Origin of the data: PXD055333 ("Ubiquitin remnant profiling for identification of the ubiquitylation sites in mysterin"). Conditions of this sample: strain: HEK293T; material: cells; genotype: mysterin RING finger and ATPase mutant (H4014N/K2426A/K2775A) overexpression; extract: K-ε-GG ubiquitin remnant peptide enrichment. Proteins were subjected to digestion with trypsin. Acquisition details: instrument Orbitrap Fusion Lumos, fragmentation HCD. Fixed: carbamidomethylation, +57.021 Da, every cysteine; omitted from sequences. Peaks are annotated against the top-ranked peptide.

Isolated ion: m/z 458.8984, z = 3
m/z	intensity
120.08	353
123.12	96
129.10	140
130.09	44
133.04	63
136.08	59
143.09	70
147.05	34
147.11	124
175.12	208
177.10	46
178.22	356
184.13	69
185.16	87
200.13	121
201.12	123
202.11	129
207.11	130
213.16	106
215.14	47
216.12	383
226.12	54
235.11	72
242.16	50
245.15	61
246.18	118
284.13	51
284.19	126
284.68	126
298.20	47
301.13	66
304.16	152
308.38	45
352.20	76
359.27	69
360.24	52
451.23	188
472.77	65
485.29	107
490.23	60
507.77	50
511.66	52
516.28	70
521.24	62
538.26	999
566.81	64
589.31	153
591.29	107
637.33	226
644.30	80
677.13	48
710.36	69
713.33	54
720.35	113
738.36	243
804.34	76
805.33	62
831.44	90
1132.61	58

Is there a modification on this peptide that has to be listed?
Yes (a diglycine remnant of ubiquitin on K2).

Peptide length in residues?
Length: 11 residues.

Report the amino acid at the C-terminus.
Arginine, written R.

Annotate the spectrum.
538.26 -> y4; 120.08 -> immonium F; 738.36 -> b6; 637.33 -> y5; 175.12 -> y1; 451.23 -> y3; 304.16 -> y2; 720.35 -> b6-H2O; 591.29 -> b5; 710.36 -> a6; 226.12 -> y3++

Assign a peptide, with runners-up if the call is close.
SK[+114.0429]GFGFVSFER
Assignment confidence: high